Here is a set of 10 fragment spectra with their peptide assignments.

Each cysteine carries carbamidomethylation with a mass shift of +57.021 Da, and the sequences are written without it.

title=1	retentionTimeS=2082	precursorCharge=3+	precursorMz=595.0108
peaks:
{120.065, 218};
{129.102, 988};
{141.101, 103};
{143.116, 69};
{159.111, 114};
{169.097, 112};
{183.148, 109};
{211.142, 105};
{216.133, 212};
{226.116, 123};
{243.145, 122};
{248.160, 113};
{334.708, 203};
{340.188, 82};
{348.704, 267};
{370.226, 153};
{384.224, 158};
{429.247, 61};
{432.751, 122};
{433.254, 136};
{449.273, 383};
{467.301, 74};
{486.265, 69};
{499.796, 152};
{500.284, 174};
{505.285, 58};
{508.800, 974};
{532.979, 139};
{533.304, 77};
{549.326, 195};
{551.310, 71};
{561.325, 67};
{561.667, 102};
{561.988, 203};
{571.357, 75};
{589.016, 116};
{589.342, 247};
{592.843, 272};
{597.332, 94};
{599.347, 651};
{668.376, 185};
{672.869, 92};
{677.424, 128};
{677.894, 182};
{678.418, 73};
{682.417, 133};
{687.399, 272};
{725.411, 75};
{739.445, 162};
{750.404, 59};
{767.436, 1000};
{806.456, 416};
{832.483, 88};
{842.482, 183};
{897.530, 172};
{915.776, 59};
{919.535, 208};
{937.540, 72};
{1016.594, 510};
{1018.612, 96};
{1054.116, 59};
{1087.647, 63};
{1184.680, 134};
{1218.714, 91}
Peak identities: y1 (120.07) | y2 (248.16) | y5 (549.33) | y6 (677.42) | y7 (806.46) | y8 (919.54) | y9 (1016.59) | y9^2+ (508.80) | y10 (1087.65) | y11 (1184.68) | y11^2+ (592.84) | y13^2+ (677.89) | y15^3+ (532.98) | y16^2+ (842.48) | y16^3+ (561.99) | b4 (429.25) | b5 (486.27) | b6 (599.35) | b7^2+ (348.70) | b8 (767.44) | b8^2+ (384.22) | b9^2+ (432.75) | b13^2+ (668.38) | b16^2+ (832.48) | y4-17^2+ (216.13) | y9-18^2+ (499.80) | y9-17^2+ (500.28) | b2-18 (169.10) | b7-17^2+ (340.19) | b8-17 (750.40) | a2 (159.11) | a6 (571.36) | a8 (739.45) | precursor-18^3+ (589.02) | precursor-17^3+ (589.34) | internal LP-28 (183.15) | internal LP (211.14) | internal NK (243.15)
ID: VSNKGLPAPIEKTISKT
Certainty: fairly high, 90%

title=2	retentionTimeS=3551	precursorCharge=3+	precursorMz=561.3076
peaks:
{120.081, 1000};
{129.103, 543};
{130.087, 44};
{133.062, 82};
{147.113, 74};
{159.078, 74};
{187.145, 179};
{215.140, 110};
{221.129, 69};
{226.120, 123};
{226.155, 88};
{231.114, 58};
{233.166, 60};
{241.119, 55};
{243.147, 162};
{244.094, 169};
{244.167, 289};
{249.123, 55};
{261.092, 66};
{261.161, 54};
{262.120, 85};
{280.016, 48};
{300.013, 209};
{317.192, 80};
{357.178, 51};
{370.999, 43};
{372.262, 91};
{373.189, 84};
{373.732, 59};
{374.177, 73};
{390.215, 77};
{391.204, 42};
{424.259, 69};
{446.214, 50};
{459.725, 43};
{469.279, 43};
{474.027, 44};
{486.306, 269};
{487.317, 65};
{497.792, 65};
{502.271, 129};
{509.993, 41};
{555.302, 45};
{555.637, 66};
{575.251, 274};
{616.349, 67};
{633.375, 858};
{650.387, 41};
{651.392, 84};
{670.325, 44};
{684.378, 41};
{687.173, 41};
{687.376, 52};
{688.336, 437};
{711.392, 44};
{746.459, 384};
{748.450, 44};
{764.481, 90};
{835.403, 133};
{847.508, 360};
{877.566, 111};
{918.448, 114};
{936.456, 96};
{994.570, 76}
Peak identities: y1 (147.11) | y2 (244.17) | y3 (372.26) | y4 (486.31) | y5 (633.38) | y5^2+ (317.19) | y6 (746.46) | y6^2+ (373.73) | y7 (847.51) | y7^2+ (424.26) | y8 (994.57) | y8^2+ (497.79) | y11^2+ (684.38) | b4 (446.21) | b5 (575.25) | b6 (688.34) | b7 (835.40) | b8 (936.46) | y1-18 (129.10) | y1-17 (130.09) | y2-18 (226.16) | y4-17 (469.28) | y5-17 (616.35) | b6-18 (670.33) | b8-18 (918.45) | b8-18^2+ (459.73) | a2 (159.08) | precursor-18^3+ (555.30) | precursor-17^3+ (555.64) | internal TL-28 (187.15) | internal TL (215.14) | internal FT-28 (221.13) | internal FT-18 (231.11) | internal IF-28 (233.17) | internal NK (243.15) | internal FT (249.12) | internal ME (261.09) | internal IF (261.16) | internal FN (262.12) | internal MEI (374.18) | internal FNK (390.22) | internal KMEI (502.27) | imm(F) (120.08)
ID: [Acetyl]-SGKMEIFTLFNKPK
Certainty: high, 99%

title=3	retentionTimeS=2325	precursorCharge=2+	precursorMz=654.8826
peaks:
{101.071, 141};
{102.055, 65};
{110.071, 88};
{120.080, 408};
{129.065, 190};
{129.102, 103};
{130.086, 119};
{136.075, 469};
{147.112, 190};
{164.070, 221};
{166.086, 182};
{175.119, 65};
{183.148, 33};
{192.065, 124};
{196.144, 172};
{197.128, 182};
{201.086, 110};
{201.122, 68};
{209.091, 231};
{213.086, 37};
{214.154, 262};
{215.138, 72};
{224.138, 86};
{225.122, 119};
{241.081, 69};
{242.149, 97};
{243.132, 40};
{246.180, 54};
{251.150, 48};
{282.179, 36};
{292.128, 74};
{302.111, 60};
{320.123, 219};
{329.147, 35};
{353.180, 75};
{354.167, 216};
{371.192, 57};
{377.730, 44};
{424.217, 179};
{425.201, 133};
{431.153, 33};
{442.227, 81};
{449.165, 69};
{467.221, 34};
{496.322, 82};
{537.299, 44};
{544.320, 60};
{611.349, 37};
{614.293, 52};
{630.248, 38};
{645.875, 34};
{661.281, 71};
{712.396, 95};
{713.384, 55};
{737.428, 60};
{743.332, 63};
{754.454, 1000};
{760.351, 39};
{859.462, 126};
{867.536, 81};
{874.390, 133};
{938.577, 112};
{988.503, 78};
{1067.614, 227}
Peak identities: y1 (175.12) | y5 (544.32) | y7 (754.45) | y7^2+ (377.73) | y8 (867.54) | y9 (938.58) | y10 (1067.61) | b2 (242.15) | b3 (371.19) | b4 (442.23) | y7-17 (737.43) | b2-18 (224.14) | b2-17 (225.12) | b3-18 (353.18) | b3-17 (354.17) | b4-18 (424.22) | b4-17 (425.20) | b5-18 (537.30) | a1 (101.07) | a2 (214.15) | precursor-18^2+ (645.88) | internal EA (201.09) | internal IE-28 (215.14) | internal IE (243.13) | internal AIP (282.18) | imm(E) (102.06)
ID: QIEAIPLALQGR
Certainty: high, 99%

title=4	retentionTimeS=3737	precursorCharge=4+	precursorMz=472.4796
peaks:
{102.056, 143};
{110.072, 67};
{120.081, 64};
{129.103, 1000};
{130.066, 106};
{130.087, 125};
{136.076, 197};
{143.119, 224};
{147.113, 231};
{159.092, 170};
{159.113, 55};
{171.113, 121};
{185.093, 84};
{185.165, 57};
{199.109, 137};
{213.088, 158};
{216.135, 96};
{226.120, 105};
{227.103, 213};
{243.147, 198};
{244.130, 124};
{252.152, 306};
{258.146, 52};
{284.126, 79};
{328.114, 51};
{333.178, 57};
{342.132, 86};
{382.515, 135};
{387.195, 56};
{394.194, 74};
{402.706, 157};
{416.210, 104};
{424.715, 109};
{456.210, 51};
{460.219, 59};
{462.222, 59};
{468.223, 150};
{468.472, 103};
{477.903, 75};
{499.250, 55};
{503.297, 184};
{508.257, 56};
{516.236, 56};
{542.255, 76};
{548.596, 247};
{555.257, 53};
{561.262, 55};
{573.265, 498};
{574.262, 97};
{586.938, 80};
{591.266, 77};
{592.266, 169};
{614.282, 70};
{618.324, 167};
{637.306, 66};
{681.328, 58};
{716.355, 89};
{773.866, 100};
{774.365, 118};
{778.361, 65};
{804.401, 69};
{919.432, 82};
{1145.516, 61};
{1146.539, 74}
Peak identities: y1 (147.11) | y4 (503.30) | y4^2+ (252.15) | y5 (618.32) | y6 (804.40) | y6^2+ (402.71) | y7 (919.43) | y7^2+ (460.22) | y9 (1145.52) | y9^2+ (573.27) | y9^3+ (382.52) | y12^2+ (716.36) | y12^3+ (477.90) | y13^2+ (773.87) | y14^3+ (548.60) | y15^3+ (586.94) | b2 (244.13) | b4 (456.21) | b6 (614.28) | b10^2+ (542.26) | y1-18 (129.10) | y1-17 (130.09) | y4-18^2+ (243.15) | y6-17^2+ (394.19) | b2-18 (226.12) | b2-17 (227.10) | a2 (216.14) | precursor-17^4+ (468.22) | internal DP-28 (185.09) | internal DP (213.09) | internal PDA (284.13) | internal DPD (328.11) | internal PED (342.13) | internal PDASK (499.25) | imm(E) (102.06) | imm(W) (159.09) | precursor-17^4+ 13C (468.47) | y13^2+ 13C (774.37)
ID: KDPDASKPEDWDERAK
Certainty: high, 99%

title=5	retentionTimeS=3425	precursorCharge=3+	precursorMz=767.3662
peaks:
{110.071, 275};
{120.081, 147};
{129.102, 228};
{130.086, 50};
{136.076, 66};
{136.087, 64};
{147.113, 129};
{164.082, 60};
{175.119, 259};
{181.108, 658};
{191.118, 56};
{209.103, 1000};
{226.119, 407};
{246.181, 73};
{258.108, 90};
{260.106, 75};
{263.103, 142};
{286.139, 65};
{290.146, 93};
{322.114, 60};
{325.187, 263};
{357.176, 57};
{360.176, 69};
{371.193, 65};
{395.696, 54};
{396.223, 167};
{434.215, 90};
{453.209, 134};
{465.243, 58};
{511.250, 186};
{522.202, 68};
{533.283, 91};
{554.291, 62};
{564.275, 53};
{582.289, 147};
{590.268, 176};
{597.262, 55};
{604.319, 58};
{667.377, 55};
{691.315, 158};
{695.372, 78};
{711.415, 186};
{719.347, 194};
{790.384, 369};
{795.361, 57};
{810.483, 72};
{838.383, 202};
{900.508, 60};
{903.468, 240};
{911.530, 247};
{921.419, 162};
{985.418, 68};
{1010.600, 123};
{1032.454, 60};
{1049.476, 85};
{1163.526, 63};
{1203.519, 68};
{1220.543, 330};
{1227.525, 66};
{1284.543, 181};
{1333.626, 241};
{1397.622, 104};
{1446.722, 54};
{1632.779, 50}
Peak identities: y1 (175.12) | y2 (290.15) | y3 (453.21) | y4 (590.27) | y5 (691.32) | y6 (838.38) | y7 (985.42) | y9 (1227.53) | y10 (1284.54) | y11 (1397.62) | b2 (209.10) | b4 (434.22) | b5 (533.28) | b6 (604.32) | b7 (719.35) | b7^2+ (360.18) | b8 (790.38) | b8^2+ (395.70) | b9 (903.47) | y7-64 (921.42) | y8-64 (1049.48) | y9-64 (1163.53) | y10-64 (1220.54) | y11-64 (1333.63) | y14-64 (1632.78) | a2 (181.11) | internal PQ (226.12) | internal ADA (258.11) | internal VAD (286.14) | internal PQV (325.19) | internal VADA (357.18) | internal ADAI (371.19) | internal APQV (396.22) | internal PQVAD (511.25) | internal PQVADA (582.29) | imm(H) (110.07) | imm(F) (120.08) | imm(Y) (136.08)
ID: HAPQVADAILGNQM[Oxidation]FTHYDR
Certainty: high, 99%

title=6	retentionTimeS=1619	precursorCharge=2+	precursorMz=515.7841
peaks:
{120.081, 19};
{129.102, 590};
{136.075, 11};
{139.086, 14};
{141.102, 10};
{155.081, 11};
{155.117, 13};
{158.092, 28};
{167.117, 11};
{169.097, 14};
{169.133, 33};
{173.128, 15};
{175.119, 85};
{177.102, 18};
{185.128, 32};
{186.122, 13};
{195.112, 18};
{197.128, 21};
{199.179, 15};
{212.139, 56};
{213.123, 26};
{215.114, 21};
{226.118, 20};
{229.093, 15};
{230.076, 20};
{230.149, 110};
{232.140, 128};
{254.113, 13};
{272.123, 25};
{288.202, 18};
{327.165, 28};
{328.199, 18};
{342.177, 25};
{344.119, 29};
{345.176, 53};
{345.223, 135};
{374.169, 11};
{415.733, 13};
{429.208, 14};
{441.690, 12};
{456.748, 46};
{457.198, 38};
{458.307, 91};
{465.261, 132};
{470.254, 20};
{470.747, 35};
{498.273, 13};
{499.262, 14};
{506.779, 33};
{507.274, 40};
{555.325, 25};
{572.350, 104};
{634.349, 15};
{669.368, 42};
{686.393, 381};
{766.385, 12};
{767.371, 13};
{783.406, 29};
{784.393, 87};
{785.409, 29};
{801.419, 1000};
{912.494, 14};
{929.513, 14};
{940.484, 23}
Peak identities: y1 (175.12) | y2 (232.14) | y3 (345.22) | y4 (458.31) | y5 (572.35) | y6 (686.39) | y7 (801.42) | y8 (929.51) | y8^2+ (465.26) | b2 (230.15) | b3 (345.18) | y1-17 (158.09) | y2-17 (215.11) | y3-17 (328.20) | y5-17 (555.33) | y6-17 (669.37) | y7-18 (783.41) | y7-17 (784.39) | y8-17 (912.49) | y8-17^2+ (456.75) | b2-18 (212.14) | b2-17 (213.12) | b3-18 (327.17) | precursor-18^2+ (506.78) | precursor-17^2+ (507.27) | internal NN (229.09) | internal DN (230.08) | internal NNL (342.18) | internal DNN (344.12)
ID: TKDNNLLGR
Certainty: high, 99%

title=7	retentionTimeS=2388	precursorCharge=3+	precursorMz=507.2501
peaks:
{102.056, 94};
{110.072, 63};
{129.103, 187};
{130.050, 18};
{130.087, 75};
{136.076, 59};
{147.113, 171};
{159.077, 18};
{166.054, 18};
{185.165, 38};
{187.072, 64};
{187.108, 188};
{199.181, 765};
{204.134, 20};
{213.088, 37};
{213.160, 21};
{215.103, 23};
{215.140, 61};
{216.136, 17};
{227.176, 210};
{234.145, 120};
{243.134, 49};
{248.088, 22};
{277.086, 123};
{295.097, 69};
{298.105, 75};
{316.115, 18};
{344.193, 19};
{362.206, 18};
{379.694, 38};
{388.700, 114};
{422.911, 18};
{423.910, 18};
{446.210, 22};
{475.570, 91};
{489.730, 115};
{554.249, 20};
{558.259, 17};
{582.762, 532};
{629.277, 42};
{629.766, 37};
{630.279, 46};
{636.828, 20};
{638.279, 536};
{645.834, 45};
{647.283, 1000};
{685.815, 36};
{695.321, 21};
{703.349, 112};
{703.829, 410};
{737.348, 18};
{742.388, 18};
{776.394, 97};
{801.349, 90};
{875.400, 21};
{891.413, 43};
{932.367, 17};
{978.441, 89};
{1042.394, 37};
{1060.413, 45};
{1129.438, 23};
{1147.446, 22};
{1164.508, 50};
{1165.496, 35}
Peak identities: y1 (147.11) | y2 (234.15) | y3 (362.21) | y6 (776.39) | y6^2+ (388.70) | y7 (891.41) | y7^2+ (446.21) | y8 (978.44) | y8^2+ (489.73) | y9^2+ (554.25) | y10 (1164.51) | y10^2+ (582.76) | y11^2+ (647.28) | y12^2+ (703.83) | b2 (227.18) | y1-18 (129.10) | y1-17 (130.09) | y2-18 (216.14) | y3-18 (344.19) | y6-18^2+ (379.69) | y11-18^2+ (638.28) | y12-17^2+ (695.32) | a2 (199.18) | internal EG-28 (159.08) | internal EG (187.07) | internal LE-28 (215.14) | internal LE (243.13) | internal EGE-18 (298.11) | internal EGE (316.12) | imm(E) (102.06)
ID: LLEGESDEREQSK
Certainty: high, 99%

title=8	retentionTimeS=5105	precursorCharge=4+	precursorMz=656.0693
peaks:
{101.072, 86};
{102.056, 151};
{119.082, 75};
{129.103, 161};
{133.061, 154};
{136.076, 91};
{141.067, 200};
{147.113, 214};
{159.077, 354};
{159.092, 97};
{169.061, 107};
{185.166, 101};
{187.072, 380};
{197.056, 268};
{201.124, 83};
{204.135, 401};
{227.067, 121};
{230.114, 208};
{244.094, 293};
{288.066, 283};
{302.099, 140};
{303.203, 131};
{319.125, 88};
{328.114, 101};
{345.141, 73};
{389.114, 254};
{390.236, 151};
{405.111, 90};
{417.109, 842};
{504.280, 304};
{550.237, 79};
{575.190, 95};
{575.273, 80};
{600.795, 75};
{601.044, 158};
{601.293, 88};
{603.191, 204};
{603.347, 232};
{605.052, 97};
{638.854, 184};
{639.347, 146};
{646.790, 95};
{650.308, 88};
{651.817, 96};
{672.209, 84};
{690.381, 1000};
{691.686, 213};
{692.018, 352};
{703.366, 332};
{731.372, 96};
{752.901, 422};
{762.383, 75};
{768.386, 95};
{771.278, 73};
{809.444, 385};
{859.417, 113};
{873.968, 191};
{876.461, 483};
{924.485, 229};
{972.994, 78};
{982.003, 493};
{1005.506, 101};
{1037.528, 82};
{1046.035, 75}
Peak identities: y1 (147.11) | y12^2+ (703.37) | y13^2+ (752.90) | y14^2+ (809.44) | y15^2+ (873.97) | y16^2+ (924.49) | y17^2+ (982.00) | y18^2+ (1046.04) | y19^3+ (731.37) | b2 (187.07) | b3 (302.10) | y1-18 (129.10) | y17-18^2+ (972.99) | y18-17^2+ (1037.53) | b2-18 (169.06) | a2 (159.08) | precursor-17^4+ (651.82) | internal AGD (244.09) | internal DQT (345.14) | imm(Q) (101.07) | imm(E) (102.06)
ID: GEDQTQDTELVETRPAGDRTFQK
Certainty: high, 99%

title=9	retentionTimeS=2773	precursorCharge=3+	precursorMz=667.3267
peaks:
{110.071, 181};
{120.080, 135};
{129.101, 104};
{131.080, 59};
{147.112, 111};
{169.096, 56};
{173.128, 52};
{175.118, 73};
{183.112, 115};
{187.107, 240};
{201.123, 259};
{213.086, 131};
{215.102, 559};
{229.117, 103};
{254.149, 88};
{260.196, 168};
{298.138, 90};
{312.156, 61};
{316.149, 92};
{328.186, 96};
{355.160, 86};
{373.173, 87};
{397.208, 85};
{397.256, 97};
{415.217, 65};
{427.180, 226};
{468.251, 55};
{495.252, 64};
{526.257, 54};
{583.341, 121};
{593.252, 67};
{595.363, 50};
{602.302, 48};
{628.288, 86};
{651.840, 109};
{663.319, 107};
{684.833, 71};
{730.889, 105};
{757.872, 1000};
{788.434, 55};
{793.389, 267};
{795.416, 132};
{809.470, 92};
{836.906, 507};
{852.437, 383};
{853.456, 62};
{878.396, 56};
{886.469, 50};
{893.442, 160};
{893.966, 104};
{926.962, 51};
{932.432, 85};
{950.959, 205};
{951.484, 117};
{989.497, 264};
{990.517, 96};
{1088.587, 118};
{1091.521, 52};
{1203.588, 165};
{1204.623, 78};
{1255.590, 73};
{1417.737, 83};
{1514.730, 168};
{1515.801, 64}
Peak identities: y1 (147.11) | y2 (260.20) | y3 (397.26) | y4 (583.34) | y6 (795.42) | y7 (852.44) | y8 (989.50) | y8^2+ (495.25) | y10 (1203.59) | y10^2+ (602.30) | y11^2+ (651.84) | y13 (1514.73) | y13^2+ (757.87) | y1-18 (129.10) | internal PDV (312.16) | internal PDVD (427.18) | imm(H) (110.07)
ID: [Acetyl]-DINTPDVDVHGPDWHLK
Certainty: fairly high, 90%

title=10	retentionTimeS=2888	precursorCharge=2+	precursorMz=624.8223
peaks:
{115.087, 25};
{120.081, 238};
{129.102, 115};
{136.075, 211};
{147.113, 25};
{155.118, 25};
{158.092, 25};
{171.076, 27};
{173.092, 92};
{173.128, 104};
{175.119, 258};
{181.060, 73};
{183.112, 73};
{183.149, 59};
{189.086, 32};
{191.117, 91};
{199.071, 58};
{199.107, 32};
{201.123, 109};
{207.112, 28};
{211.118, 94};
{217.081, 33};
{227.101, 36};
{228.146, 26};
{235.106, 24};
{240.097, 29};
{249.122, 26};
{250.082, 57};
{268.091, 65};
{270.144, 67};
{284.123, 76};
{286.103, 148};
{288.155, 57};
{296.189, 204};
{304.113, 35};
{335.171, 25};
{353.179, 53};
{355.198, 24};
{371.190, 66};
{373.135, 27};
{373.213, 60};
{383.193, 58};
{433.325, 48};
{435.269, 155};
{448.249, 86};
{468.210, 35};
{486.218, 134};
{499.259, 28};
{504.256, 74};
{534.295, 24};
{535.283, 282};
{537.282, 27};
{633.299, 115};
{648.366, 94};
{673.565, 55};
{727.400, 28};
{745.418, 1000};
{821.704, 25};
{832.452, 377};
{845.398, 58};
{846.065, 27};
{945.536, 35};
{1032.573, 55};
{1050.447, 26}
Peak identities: y1 (175.12) | y4 (448.25) | y5 (535.28) | y6 (648.37) | y7 (745.42) | y7^2+ (373.21) | y8 (832.45) | y9 (945.54) | y10 (1032.57) | b2 (217.08) | b3 (304.11) | y1-17 (158.09) | y2-18 (228.15) | b2-18 (199.07) | b3-18 (286.10) | b5-18 (486.22) | a2 (189.09) | internal TA (173.09) | internal SL-28 (173.13) | internal SL-18 (183.11) | internal SL (201.12) | internal SSL-18 (270.14) | internal SSL (288.16)
ID: ESSLSPLSTTAR
Certainty: high, 99%

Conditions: The sample was sourced from Homo sapiens. MS/MS fragmentation: HCD.